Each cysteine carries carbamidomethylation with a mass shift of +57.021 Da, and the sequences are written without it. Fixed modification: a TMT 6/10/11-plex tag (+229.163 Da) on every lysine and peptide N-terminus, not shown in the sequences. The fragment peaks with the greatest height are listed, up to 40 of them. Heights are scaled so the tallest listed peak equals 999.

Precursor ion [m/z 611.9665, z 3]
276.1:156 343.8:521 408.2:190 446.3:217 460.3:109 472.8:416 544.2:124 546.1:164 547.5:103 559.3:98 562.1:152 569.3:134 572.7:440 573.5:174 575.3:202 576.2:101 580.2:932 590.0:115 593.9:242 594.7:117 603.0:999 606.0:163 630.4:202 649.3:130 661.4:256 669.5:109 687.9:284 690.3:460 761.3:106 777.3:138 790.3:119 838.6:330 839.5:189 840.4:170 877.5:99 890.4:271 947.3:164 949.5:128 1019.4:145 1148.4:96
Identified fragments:
603.0: b9^2
343.8: y4^2
690.3: b4
572.7: y8^2
472.8: y6^2
687.9: y10^2
890.4: b6
630.4: y9^2
575.3: b3
408.2: y5^2
606.0: parent-18^3
1019.4: b7
460.3: b2
669.5: y4-17
761.3: b5
576.2: b3 iso1
1148.4: b8
Candidates, best first: {"DDDDAEEEGPKR": "99%"}
Theoretical neutral mass: 1832.8794 Da; Intensity explained: 52%; Backbone bonds with an ion: 8 of 11; Protein: Ribosome quality control complex subunit TCF25 (TCF25, Q9BQ70); Protein positions: 30-41; Measured neutral mass: 1832.878 Da

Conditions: Sampled organism(s): Homo sapiens. Conditions of this sample: fraction: 2. The sample was digested using trypsin. The mass spectrometer used was Orbitrap Fusion Lumos, with CID as the fragmentation method. Fragments were measured at unit resolution, so match them within 0.5 m/z.